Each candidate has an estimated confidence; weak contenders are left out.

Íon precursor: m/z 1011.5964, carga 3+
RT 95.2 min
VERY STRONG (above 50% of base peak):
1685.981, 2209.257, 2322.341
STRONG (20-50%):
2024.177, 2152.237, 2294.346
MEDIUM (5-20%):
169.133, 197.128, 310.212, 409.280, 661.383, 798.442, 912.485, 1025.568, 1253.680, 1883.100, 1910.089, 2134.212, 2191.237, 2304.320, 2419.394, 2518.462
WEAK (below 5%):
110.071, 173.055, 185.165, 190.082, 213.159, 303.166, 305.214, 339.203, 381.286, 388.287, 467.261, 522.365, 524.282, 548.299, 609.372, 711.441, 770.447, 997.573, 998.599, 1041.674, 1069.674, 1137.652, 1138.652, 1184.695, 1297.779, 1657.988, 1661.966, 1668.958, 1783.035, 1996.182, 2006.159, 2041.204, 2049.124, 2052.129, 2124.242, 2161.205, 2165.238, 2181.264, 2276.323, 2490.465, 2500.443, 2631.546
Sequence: (tmtpro)-NELHNLLDK(tmtpro)PQLQGIPVLVLGN
Match probability: 0.99
Monoisotopic mass: 3031.7679 Da
Error: -0.2 ppm
Share of listed intensity explained: 89%
Cleavage: one end was not made by the enzyme
Order not fixed by the main ion series: N1-E2, Q11-L12, G21-N22
What each peak is: 2322.341 is b15; 2209.257 is b14; 1685.981 is b9; 2294.346 is a15; 2152.237 is b13; 2024.177 is b12; 1253.680 is b8; 2518.462 is b17; 912.485 is b5; 310.212 is IPV internal; 2304.320 is b15-H2O; 2191.237 is b14-H2O; 197.128 is PV internal; 798.442 is b4; 1025.568 is b6; 409.280 is PVLV internal; 661.383 is b3; 169.133 is PV-CO internal; 2419.394 is b16; 2134.212 is b13-H2O; 1138.652 is b7; 1657.988 is a9; 190.082 is y2; 548.299 is b2; 303.166 is y3; 2124.242 is a13; 1996.182 is a12; 711.441 is y7; 2181.264 is a14; 185.165 is VL-CO internal; 213.159 is VL internal; 2500.443 is b17-H2O; 2631.546 is b18; 1783.035 is b10; 522.365 is PVLVL internal; 524.282 is PQLQG internal; 997.573 is a6; 110.071 is immonium H; 173.055 is y2-NH3; 2490.465 is a17; 305.214 is tag ion; 1668.958 is b9-NH3; 2006.159 is b12-H2O; 467.261 is PQLQ internal; 339.203 is PQL internal; 770.447 is a4

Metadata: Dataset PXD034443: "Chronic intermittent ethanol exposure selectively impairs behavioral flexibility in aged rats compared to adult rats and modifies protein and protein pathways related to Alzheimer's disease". Sample: Rattus norvegicus. Sample details: material: hippocampus; time: aged (70 weeks old at start); tmt mix: ethanol gavage and water gavage rats; fraction: 14. Digestion: trypsin. What were the spectra measured on? Q Exactive HF.